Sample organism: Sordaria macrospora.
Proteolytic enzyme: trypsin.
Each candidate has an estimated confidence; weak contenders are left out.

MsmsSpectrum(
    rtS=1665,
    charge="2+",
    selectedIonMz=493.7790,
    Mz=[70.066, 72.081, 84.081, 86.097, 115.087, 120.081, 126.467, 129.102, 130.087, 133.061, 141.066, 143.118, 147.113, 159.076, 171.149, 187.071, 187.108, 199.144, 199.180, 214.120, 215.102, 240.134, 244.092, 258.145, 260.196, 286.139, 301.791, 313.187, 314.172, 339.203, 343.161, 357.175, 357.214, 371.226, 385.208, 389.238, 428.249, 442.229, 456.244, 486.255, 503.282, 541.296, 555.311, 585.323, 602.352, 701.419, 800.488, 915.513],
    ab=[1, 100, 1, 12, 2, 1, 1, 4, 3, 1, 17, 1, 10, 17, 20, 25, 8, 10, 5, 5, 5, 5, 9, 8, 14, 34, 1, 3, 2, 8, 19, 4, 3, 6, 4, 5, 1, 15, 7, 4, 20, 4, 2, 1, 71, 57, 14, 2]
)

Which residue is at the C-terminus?
K (lysine).

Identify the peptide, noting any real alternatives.
#1 ADVVVNEIK | very high, 99%

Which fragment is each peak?
imm. V	72.081
imm. K-NH3	84.081
imm. L/I	86.097
y1-H2O+	129.102
y1-NH3+	130.087
y1+	147.113
a2+	159.076
int. VV-CO	171.149
b2+	187.071
int. DV-CO	187.108
int. VV	199.144
int. VN	214.120
int. DV	215.102
int. NE	244.092
a3+	258.145
y2+	260.196
b3+	286.139
int. VVN	313.187
int. DVV	314.172
int. VNE	343.161
int. NEI	357.175
a4+	357.214
y3-H2O+	371.226
b4+	385.208
y3+	389.238
int. VVNE	442.229
int. VNEI	456.244
y4-NH3+	486.255
y4+	503.282
y5-NH3+	585.323
y5+	602.352
y6+	701.419
y7+	800.488
y8+	915.513